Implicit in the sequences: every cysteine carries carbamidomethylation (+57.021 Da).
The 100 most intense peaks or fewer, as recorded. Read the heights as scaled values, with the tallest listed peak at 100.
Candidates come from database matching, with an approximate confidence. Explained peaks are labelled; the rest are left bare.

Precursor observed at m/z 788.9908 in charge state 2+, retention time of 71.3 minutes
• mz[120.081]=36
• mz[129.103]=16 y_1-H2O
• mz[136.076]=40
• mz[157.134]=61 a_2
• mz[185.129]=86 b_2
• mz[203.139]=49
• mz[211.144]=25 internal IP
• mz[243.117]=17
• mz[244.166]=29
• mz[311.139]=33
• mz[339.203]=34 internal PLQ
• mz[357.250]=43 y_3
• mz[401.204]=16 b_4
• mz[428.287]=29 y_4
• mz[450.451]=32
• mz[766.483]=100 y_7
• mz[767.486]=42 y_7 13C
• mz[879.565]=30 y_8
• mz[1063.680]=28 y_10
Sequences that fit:
* ALESLALIPLQAPLK (prob. 99%)
Elemental formula: C74H129N17O20
Calculated monoisotopic mass: 1575.9600 Da
Precursor error: +4.5 ppm
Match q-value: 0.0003
Taxon: Equus caballus
Specificity: one end was not made by the enzyme

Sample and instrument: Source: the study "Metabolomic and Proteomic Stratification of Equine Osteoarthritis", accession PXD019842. The sample was taken from Equus caballus. Conditions of this sample: material: synovial fluid; extract: ProteoMiner depleted. Digestion was done with trypsin. The instrument in this experiment was Q Exactive.